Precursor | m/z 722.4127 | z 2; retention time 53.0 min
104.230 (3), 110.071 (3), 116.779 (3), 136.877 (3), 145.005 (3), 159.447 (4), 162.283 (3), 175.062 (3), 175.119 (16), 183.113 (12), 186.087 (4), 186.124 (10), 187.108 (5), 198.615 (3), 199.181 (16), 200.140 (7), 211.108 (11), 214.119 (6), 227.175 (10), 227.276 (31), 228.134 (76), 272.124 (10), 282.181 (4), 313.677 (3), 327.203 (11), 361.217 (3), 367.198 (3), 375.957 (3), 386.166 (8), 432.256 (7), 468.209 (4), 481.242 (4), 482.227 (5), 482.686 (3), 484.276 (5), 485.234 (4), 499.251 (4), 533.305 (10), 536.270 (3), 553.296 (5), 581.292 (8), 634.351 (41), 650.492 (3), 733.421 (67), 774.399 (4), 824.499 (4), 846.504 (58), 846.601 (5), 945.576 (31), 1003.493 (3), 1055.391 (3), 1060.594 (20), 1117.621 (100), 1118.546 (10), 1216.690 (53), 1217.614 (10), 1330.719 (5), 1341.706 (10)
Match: INVGDVLVTTASVR (confidence 99%)
Modified residues: none
Mass error: +1.1 ppm
Explained intensity: 75%
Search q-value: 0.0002
Observed mass: 1442.811 Da
Termini: one end was not made by the enzyme
Order not fixed by the main ion series: I1-N2, S12-V13
Fragment ions:
- 175.119: y1+ +R
- 361.217: y3+ +SV
- 432.256: y4+ +A
- 533.305: y5+ +T
- 634.351: y6+ +T
- 733.421: y7+ +V
- 846.504: y8+ +L
- 945.576: y9+ +V
- 1060.594: y10+ +D
- 1117.621: y11+ +G
- 1216.690: y12+ +V
- 228.134: b2+ +IN
- 327.203: b3+ +V
- 499.251: b5+ +GD
- 211.108: b2-NH3+
- 367.198: b4-NH3+
- 481.242: b5-H2O+
- 482.227: b5-NH3+
- 581.292: b6-NH3+
- 200.140: a2+
- 186.124: int NV-CO
- 187.108: int SV
- 214.119: int NV
- 272.124: int VGD
- 386.166: int NVGD

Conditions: Digestion: trypsin. Fragmentation method: HCD.